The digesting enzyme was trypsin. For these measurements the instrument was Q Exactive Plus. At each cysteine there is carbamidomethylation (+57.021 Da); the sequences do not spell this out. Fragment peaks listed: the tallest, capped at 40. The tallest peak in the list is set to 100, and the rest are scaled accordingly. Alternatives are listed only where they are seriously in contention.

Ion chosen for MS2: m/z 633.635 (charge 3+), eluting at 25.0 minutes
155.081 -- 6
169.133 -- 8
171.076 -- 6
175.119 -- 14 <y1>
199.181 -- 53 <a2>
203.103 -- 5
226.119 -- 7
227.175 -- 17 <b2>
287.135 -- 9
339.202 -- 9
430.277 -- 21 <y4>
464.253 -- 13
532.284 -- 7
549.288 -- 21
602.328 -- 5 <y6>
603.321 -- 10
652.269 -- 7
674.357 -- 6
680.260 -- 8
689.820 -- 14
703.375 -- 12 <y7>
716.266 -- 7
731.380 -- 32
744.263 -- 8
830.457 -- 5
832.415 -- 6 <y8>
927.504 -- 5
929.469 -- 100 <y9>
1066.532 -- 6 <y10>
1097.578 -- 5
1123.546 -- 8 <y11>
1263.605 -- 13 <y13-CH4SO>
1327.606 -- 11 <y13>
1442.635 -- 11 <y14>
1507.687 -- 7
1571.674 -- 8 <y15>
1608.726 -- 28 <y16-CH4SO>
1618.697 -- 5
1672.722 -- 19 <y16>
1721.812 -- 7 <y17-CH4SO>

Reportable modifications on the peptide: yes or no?
Affirmative: oxidation on M7.

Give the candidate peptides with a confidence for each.
ILTEDGM[Oxidation]GHPETGDAIAR
Posterior probability: 0.99
Alternative assignments: none